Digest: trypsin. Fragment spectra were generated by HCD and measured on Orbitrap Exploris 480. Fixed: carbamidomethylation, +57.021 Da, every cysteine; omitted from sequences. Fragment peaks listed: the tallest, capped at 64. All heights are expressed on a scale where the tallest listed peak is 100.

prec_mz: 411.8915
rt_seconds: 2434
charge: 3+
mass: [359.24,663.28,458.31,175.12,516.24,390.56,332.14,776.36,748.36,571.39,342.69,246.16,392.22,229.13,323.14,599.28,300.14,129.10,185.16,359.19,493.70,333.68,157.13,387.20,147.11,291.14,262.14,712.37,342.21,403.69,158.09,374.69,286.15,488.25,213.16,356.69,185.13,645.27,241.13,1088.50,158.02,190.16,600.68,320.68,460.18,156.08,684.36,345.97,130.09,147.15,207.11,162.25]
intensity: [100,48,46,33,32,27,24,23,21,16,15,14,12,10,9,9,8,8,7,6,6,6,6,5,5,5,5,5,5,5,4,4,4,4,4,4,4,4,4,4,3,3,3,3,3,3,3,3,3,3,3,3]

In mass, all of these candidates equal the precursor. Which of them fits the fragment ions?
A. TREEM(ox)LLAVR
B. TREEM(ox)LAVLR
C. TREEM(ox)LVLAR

The peptide is TREEM(ox)LVLAR (C). Looking at matched b and y ions, we get 8 for A, 8 for B and 10 for C.

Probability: 0.99
Peak annotations: 157.13: internal LA-CO, 158.09: y1-NH3, 175.12: y1, 185.13: internal LA, 185.16: internal LV-CO, 213.16: internal LV, 229.13: y2-NH3, 241.13: b2-NH3, 246.16: y2, 323.14: b5-H2O 2+, 332.14: b5 2+, 342.21: y3-NH3, 359.24: y3, 387.20: b3, 390.56: p-CH4SO 3+, 458.31: y4, 488.25: a4, 516.24: b4, 571.39: y5, 599.28: b5-CH4SO, 645.27: b5-H2O, 663.28: b5, 748.36: a6, 776.36: b6